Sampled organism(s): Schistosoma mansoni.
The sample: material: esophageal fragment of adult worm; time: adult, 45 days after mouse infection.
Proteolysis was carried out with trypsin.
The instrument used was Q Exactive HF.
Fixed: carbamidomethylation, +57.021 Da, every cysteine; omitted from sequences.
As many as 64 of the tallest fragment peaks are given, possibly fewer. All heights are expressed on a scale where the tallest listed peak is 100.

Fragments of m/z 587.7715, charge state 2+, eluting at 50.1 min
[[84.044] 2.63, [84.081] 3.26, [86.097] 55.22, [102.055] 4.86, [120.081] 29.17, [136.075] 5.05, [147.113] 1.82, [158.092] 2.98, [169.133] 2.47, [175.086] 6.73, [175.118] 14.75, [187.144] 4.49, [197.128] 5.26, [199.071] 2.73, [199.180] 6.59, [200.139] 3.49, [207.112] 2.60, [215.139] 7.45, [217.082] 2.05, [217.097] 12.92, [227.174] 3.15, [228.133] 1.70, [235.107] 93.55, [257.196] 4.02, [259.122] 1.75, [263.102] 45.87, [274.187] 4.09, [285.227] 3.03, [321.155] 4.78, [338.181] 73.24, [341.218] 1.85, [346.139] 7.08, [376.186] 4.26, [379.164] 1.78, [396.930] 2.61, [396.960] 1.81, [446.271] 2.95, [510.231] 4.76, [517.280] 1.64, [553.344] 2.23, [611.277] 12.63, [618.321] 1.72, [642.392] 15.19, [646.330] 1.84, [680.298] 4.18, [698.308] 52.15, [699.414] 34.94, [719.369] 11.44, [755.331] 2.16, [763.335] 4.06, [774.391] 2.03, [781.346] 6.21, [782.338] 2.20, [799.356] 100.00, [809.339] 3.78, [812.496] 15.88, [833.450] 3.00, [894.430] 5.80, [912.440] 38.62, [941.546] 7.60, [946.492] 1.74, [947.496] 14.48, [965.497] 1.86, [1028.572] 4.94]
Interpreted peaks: {"175.118": "y1", "338.181": "y2", "510.231": "y4", "611.277": "y5", "698.308": "y6", "799.356": "y7", "912.440": "y8", "263.102": "b2", "376.186": "b3", "158.092": "y1-NH3", "321.155": "y2-NH3", "680.298": "y6-H2O", "781.346": "y7-H2O", "894.430": "y8-H2O", "235.107": "a2", "187.144": "int. LT-CO", "197.128": "int. LT-H2O", "215.139": "int. LT", "86.097": "immonium L/I", "120.081": "immonium F", "136.075": "immonium Y"}
Sequence: DFLTSTGDYR (prob. 0.99)
Modifications: none
Calculated monoisotopic mass: 1173.5302 Da
Precursor error: -1.5 ppm
Share of listed intensity explained: 72%
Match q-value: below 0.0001
Species: Schistosoma mansoni
Observed mass: 1173.528 Da
Stretches of unproven order: D1-F2, G7-D8
Likely co-fragmented peptide: LLNITSIQDR (2+), giving b2 227.174, b3 341.218, y5 618.321, y6 719.369, y8 946.492